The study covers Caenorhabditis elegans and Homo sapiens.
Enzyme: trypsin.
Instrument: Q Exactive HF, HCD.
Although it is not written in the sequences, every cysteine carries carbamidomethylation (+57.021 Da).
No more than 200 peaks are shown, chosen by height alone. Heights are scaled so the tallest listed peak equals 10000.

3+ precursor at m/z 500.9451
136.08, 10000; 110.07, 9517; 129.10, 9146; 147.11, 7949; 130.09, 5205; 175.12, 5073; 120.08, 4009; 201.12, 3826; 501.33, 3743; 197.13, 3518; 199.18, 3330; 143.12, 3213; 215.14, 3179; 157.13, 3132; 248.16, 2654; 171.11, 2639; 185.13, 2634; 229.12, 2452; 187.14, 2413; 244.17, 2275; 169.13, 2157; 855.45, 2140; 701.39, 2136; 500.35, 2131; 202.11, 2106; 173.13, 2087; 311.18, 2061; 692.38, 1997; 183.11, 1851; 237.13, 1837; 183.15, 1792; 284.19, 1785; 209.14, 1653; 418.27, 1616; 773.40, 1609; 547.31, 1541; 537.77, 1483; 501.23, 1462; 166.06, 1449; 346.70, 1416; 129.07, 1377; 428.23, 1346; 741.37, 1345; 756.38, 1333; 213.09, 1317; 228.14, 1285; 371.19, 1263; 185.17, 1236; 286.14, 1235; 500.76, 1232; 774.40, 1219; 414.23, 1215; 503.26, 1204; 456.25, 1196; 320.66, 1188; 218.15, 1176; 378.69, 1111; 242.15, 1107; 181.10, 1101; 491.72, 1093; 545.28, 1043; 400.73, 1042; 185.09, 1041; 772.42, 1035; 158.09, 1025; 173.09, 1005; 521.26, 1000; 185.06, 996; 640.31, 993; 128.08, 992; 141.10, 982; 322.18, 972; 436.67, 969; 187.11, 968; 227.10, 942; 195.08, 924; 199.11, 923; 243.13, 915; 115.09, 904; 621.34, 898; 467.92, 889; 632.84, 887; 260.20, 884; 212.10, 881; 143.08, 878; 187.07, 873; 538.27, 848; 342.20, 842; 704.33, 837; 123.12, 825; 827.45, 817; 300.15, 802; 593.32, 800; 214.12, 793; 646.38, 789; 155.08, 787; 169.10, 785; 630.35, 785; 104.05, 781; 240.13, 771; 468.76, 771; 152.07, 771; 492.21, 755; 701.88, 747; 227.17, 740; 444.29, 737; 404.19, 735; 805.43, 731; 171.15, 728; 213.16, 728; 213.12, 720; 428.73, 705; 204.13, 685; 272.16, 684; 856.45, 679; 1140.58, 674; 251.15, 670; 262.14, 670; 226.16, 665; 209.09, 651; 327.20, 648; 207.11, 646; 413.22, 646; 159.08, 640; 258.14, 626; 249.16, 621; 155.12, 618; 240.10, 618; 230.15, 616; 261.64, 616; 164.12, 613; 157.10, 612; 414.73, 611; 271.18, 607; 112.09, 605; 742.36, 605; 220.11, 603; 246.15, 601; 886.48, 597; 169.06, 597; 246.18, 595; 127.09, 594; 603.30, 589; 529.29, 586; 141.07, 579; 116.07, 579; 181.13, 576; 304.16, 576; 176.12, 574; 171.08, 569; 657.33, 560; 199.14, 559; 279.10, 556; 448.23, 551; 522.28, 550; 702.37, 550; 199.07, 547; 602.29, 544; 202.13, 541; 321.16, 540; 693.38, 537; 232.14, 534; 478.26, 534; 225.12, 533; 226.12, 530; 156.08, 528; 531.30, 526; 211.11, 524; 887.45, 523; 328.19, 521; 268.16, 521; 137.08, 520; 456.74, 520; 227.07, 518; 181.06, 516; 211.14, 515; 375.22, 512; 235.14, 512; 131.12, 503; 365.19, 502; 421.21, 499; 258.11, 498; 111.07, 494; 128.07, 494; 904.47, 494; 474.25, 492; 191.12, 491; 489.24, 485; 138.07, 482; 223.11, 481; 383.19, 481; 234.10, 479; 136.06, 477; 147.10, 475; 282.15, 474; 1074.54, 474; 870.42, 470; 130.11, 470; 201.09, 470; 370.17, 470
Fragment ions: y1 +K 147.11; y2 +T 248.16; y4 +GL 418.27; y5 +E 547.31; y6 +V 646.38; y11²⁺ 632.84; y12²⁺ +H 701.39; y12³⁺ 467.92; b2 +VH 237.13; b5 +RVE 621.34; b5²⁺ 311.18; b6 +A 692.38; b6²⁺ 346.70; b7 +Y 855.45; b7²⁺ 428.23; b10 +VEG 1140.58; y1-H2O 129.10; y1-NH3 130.09; y2-H2O 230.15; y2-NH3²⁺ 116.07; y4-NH3²⁺ 201.12; y5-H2O 529.29; b3-H2O 375.22; b8-H2O²⁺ 468.76; a2 209.14; a7 827.45; int(GLT) 272.16; int(VEA-H2O) 282.15; int(VEG) 286.14; int(VEA) 300.15; int(HRVE) 522.28; imm(H) 110.07; imm(R-NH3) 112.09; imm(Y) 136.08; imm(H) 13C 111.07; y1-H2O 13C 130.11; imm(Y) 13C 137.08; b7²⁺ 13C 428.73; b6 13C 693.38; b7 13C 856.45
Best hit: VHRVEAYVEGLTK
Reliability: 99%
Next best: none close
Formula: C67H109N19O20
Error: +2.6 ppm
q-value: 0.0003
From protein: UDP-glucuronosyltransferase (ugt-62, Q21603)
Observed mass: 1499.813 Da